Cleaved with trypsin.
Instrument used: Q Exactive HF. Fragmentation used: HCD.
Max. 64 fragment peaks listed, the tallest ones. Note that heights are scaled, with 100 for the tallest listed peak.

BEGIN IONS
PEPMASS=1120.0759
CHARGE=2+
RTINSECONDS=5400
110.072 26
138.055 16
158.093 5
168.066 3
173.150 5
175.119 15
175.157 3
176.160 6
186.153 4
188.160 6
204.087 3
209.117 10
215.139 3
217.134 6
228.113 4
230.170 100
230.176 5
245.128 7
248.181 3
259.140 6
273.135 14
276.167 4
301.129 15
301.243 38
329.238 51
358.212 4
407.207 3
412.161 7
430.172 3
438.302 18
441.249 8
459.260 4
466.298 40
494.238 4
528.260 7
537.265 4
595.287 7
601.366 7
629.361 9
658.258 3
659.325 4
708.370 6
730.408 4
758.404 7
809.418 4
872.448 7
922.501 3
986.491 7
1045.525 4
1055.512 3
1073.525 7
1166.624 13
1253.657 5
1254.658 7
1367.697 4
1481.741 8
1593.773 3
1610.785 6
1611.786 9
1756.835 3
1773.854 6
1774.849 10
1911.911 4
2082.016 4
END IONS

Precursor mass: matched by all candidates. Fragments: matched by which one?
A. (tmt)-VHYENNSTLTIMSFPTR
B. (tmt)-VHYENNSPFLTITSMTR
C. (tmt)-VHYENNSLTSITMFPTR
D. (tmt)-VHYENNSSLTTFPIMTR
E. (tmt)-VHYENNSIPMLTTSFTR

B.

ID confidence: very strong, 99%
Fragment assignments:
H immonium	110.072
y1-NH3	158.093
y1	175.119
internal LT	215.139
internal PF-CO	217.134
tag ion	230.170
internal PF	245.128
y2-NH3	259.140
internal HY-CO	273.135
y2	276.167
internal HY	301.129
a1	301.243
b1	329.238
internal PFL	358.212
y3	407.207
internal HYE-H2O	412.161
internal HYE	430.172
a2	438.302
internal PFLT	459.260
b2	466.298
y4	494.238
y5	595.287
a3	601.366
b3	629.361
b9(2+)	659.325
y6	708.370
a4	730.408
b4	758.404
y7	809.418
b5	872.448
y8	922.501
b6	986.491
a7	1045.525
b7-H2O	1055.512
b7	1073.525
y10	1166.624
y11	1253.657
y11+i	1254.658
y12	1367.697
y13	1481.741
y14	1610.785
y14+i	1611.786
y15-NH3	1756.835
y15	1773.854
y15+i	1774.849